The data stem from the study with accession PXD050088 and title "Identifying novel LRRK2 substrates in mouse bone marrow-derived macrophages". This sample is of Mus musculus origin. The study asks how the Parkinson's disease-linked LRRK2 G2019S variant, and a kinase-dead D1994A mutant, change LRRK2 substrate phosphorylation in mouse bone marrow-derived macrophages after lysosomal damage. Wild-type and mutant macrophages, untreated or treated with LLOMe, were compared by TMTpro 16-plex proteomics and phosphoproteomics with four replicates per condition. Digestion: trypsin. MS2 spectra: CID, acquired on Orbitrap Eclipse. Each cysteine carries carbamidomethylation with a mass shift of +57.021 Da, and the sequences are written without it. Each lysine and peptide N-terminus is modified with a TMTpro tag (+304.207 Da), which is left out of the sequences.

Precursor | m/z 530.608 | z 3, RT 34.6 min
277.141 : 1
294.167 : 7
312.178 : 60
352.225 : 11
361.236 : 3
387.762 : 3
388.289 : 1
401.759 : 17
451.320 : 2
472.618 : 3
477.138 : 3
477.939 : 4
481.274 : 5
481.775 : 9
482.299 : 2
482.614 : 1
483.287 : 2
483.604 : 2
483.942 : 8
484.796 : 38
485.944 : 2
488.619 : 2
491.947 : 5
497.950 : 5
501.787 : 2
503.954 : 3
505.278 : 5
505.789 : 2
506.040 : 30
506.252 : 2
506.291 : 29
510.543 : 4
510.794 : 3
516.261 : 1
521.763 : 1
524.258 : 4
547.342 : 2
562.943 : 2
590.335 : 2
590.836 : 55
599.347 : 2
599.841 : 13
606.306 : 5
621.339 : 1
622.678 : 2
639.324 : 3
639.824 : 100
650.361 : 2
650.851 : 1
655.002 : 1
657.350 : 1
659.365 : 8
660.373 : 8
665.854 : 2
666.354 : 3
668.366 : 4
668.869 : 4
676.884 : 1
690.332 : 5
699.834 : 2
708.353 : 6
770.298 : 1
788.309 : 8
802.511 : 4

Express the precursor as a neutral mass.
1588.802 Da, where the mass equals 3 times (m/z − 1.00728).

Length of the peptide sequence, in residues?
Length: 10 residues.

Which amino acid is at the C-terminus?
Arginine (R).

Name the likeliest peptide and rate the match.
LERVPS[+79.9663]PDHR
Match confidence: 99%
Not ruled out: none

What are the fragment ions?
y2+: 312.178
y4+: 524.258
y6+: 788.309
b2+: 547.342
b3++: 352.225
b4+: 802.511
b4++: 401.759
b8++: 639.824
b9++: 708.353
y2-H2O+: 294.167
y4-H2O+: 506.252
y6-H3PO4+: 690.332
y6-H2O+: 770.298
b6-H3PO4++: 484.796
b8-H3PO4++: 590.836
b9-H3PO4++: 659.365
b9-NH3++: 699.834
precursor-H3PO4+++: 497.950
internal PS[+79.9663]PD: 477.138

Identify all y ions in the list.
y2, y4 and y6.

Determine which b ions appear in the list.
b2, b3, b4, b8 and b9.